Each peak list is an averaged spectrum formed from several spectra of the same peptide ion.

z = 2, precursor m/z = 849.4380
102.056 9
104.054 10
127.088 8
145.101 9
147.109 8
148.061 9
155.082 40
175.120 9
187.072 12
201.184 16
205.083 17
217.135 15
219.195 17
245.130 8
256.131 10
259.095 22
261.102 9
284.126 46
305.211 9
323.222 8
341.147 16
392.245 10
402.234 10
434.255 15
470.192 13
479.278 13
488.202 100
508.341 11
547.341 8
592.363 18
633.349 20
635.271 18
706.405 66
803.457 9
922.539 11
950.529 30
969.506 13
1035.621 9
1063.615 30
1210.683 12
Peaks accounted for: 148.061 y1; 205.083 y2; 488.202 y5; 635.271 y6; 392.245 b1; 479.278 b2; 592.363 b3; 706.405 b4; 803.457 b5; 950.529 b6; 1063.615 b7; 1210.683 b8; 187.072 y2-H2O; 470.192 y5-H2O; 922.539 a6; 1035.621 a7; 127.088 int PG-CO; 155.082 int PG; 217.135 int PF-CO; 245.130 int PF; 284.126 int PGE; 341.147 int PGEG; 102.056 E immonium; 305.211 cleaved tag
Ranking:
* [+304.2054]-SSINPFLFPGEGE	99%
Modified residues: an iTRAQ 8-plex tag on the N-terminus
Calculated monoisotopic mass: 1696.8615 Da
Share of listed intensity explained: 73%
Protein: Protein FdhE (fdhE, P13024)
Protein's organism: Escherichia coli

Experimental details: The origin of the sample is Escherichia coli. Spectra were acquired by HCD fragmentation.